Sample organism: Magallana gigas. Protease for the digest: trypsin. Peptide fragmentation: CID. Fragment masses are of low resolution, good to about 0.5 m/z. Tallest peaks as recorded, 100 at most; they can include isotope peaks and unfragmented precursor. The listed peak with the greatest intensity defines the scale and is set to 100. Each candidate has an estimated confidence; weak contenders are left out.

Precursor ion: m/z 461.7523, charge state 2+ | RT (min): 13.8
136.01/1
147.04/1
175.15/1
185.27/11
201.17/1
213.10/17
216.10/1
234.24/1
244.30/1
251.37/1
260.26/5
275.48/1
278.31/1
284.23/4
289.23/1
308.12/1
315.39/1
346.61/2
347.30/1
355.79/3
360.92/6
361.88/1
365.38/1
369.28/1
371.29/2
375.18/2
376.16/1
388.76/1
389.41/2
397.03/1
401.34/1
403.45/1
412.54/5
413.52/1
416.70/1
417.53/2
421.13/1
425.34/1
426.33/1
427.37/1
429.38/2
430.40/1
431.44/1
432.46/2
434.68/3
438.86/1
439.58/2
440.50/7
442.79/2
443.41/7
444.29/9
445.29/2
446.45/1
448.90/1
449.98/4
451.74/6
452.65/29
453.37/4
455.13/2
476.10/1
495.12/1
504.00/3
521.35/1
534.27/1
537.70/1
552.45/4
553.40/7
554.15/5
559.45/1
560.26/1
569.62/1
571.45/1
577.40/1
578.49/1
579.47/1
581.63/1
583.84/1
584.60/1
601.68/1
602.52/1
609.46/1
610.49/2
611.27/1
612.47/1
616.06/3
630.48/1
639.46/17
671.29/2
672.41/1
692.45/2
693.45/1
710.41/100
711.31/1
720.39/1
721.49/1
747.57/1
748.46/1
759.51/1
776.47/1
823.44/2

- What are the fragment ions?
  {"389.41": "y3", "552.45": "y4", "639.46": "y5", "710.41": "y6", "355.79": "y6++", "823.44": "y7", "213.10": "b2", "284.23": "b3", "692.45": "y6-H2O", "185.27": "a2", "452.65": "prec-H2O++", "693.45": "y6-H2O isotope", "711.31": "y6 isotope"}

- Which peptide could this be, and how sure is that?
  VLASYNQK - 0.99

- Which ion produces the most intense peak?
  The peak at m/z 710.41 belongs to y6, i.e. the last 6 residues (ASYNQK), charge 1+.

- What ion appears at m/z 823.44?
  Identity of m/z 823.44: y7 - the last 7 residues (LASYNQK), charge 1+.

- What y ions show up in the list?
  y3, y4, y5, y6 and y7.

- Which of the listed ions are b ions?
  b2 and b3.